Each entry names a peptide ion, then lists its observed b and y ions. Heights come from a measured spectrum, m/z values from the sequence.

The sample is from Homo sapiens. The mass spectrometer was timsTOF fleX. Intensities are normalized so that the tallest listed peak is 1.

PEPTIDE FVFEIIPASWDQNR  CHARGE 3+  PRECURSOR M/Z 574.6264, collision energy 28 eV
394.213  0.406 [b3]
417.220  0.706 [y3]
487.228  1.000 [y8++]
523.255  0.261 [b4]
532.247  0.383 [y4]
636.339  0.294 [b5]
718.327  0.489 [y5]
749.423  0.717 [b6]
805.359  0.367 [y6]
876.396  0.411 [y7]
973.449  0.144 [y8]

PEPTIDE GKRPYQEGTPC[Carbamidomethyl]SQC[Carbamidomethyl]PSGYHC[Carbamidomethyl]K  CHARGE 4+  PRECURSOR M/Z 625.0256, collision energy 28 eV
342.225  0.617 [b3]
365.703  0.579 [b6++]
424.690  0.421 [y7++]
444.202  1.000 [y3]
458.735  0.872 [b8++]
504.705  0.293 [y8++]
509.259  0.511 [b9++]
557.786  0.564 [b10++]
607.266  0.271 [y4]
637.801  1.000 [b11++]
664.287  0.790 [y5]
681.317  0.609 [b12++]
692.266  0.451 [y11++]
740.792  0.729 [y12++]
745.346  0.631 [b13++]
751.319  0.586 [y6]
819.827  0.504 [y14++]
848.372  0.542 [y7]
859.442  0.361 [b7]
916.464  0.444 [b8]
945.915  0.669 [b17++]
1008.403  0.511 [y8]
1017.511  0.428 [b9]
1223.493  0.474 [y10]

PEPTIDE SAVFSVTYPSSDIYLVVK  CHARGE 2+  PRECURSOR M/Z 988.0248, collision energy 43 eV
258.145  0.342 [b3]
405.213  0.133 [b4]
492.245  0.391 [b5]
591.314  0.476 [b6]
621.397  0.520 [y5]
692.361  1.000 [b7]
734.481  0.311 [y6]
849.508  0.262 [y7]
855.425  0.258 [b8]
936.540  0.227 [y8]
952.477  0.271 [b9]
1023.572  0.173 [y9]
1120.625  0.365 [y10]
1283.688  0.116 [y11]
1384.736  0.107 [y12]

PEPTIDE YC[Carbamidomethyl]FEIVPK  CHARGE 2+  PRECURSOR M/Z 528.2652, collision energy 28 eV
244.166  0.528 [y2]
324.101  0.127 [b2]
343.234  0.287 [y3]
456.318  0.225 [y4]
471.170  0.179 [b3]
585.361  0.098 [y5]
600.212  0.111 [b4]
713.296  0.176 [b5]
732.429  1.000 [y6]
812.365  0.179 [b6]
892.460  0.287 [y7]

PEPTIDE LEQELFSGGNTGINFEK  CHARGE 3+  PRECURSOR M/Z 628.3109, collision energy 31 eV
243.134  0.341 [b2]
276.155  0.289 [y2]
371.193  0.515 [b3]
423.224  0.549 [y3]
461.735  0.561 [y8++]
500.235  0.289 [b4]
537.267  0.503 [y4]
562.273  0.451 [y11++]
613.319  0.410 [b5]
635.807  0.509 [y12++]
650.351  0.335 [y5]
707.372  0.405 [y6]
760.388  0.705 [b6]
808.420  1.000 [y7]
904.441  0.347 [b8]
922.463  0.237 [y8]
979.484  0.220 [y9]
1036.506  0.434 [y10]
1075.505  0.497 [b10]
1123.538  0.601 [y11]
1270.606  0.266 [y12]

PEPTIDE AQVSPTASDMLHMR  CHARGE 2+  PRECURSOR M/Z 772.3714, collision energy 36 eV
299.171  0.693 [b3]
386.203  0.491 [b4]
443.218  1.000 [y3]
483.256  0.465 [b5]
556.302  0.798 [y4]
584.304  0.772 [b6]
655.341  0.324 [b7]
687.343  0.421 [y5]
802.370  0.482 [y6]
857.400  0.298 [b9]
889.402  0.588 [y7]
960.439  0.605 [y8]
988.440  0.438 [b10]
1061.487  0.640 [y9]
1158.539  0.588 [y10]
1238.583  0.421 [b12]
1245.571  0.614 [y11]
1344.640  0.096 [y12]

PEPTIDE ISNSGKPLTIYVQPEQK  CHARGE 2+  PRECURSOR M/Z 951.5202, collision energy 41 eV
459.220  0.708 [b5]
501.267  0.798 [y4]
587.315  0.686 [b6]
629.325  1.000 [y5]
1004.541  0.843 [y8]
1174.647  0.337 [b11]

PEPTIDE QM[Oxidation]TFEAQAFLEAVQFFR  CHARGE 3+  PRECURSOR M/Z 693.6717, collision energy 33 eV
469.256  0.714 [y3]
597.314  0.357 [y4]
653.260  0.345 [b5]
696.383  0.964 [y5]
724.297  0.690 [b6]
767.420  0.703 [y6]
852.356  0.143 [b7]
896.462  0.690 [y7]
923.393  0.321 [b8]
1009.547  1.000 [y8]
1070.461  0.274 [b9]
1156.615  0.476 [y9]
1227.652  0.238 [y10]

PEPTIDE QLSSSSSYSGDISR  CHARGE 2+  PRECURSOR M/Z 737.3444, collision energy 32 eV
416.214  0.589 [b4]
547.283  0.496 [y5]
634.315  0.713 [y6]
840.373  0.488 [b8]
884.411  1.000 [y8]
971.443  0.248 [y9]
1232.539  0.504 [y12]

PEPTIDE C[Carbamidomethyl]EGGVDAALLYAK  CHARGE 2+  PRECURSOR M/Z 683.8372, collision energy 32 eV
290.081  1.000 [b2]
347.102  0.317 [b3]
494.297  0.527 [y4]
503.192  0.210 [b5]
607.381  0.287 [y5]
618.219  0.539 [b6]
678.419  0.150 [y6]
749.456  0.299 [y7]
760.293  0.335 [b8]
864.483  0.359 [y8]
873.377  0.317 [b9]
963.551  0.186 [y9]
986.461  0.335 [b10]
1077.594  0.671 [y11]
1206.636  0.287 [y12]

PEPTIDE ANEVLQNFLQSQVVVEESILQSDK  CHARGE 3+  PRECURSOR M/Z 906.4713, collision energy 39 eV
262.140  0.446 [y2]
315.130  0.410 [b3]
349.172  0.324 [y3]
414.198  0.590 [b4]
477.230  0.338 [y4]
527.282  0.619 [b5]
574.296  0.712 [y10++]
590.314  0.475 [y5]
623.830  0.849 [y11++]
655.341  0.245 [b6]
703.398  0.554 [y6]
737.393  0.396 [y13++]
769.384  0.604 [b7]
780.909  0.511 [y14++]
790.430  0.166 [y7]
901.481  0.719 [y16++]
916.452  0.324 [b8]
919.473  0.792 [y8]
975.015  0.345 [y17++]
1029.536  0.245 [b9]
1048.516  0.446 [y9]
1096.066  0.468 [y19++]
1147.584  1.000 [y10]
1157.595  0.144 [b10]
1246.652  0.475 [y11]
1345.721  0.187 [y12]
1372.686  0.108 [b12]
1669.891  0.252 [b15]

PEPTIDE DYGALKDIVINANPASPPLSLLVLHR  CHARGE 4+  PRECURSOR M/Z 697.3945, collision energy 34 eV
279.098  0.515 [b2]
407.156  0.289 [b4]
425.262  0.301 [y3]
438.727  0.293 [b8++]
488.261  0.473 [b9++]
520.240  0.280 [b5]
524.330  0.640 [y4]
524.337  0.661 [y9++]
544.803  0.473 [b10++]
572.864  0.749 [y10++]
601.824  0.720 [b11++]
616.380  0.376 [y11++]
637.343  0.364 [b12++]
637.414  0.397 [y5]
651.898  0.301 [y12++]
694.364  0.113 [b13++]
700.425  1.000 [y13++]
750.498  0.184 [y6]
757.446  0.322 [y14++]
763.362  0.260 [b7]
792.965  0.352 [y15++]
837.531  0.356 [y7]
849.986  0.339 [y16++]
876.446  0.322 [b8]
906.528  0.239 [y17++]
950.615  0.260 [y8]
975.515  0.414 [b9]
975.520  0.247 [b19++]
1047.667  0.494 [y9]
1088.599  0.260 [b10]
1144.720  0.335 [y10]
1202.642  0.201 [b11]
1231.752  0.172 [y11]
1273.679  0.230 [b12]
1387.722  0.105 [b13]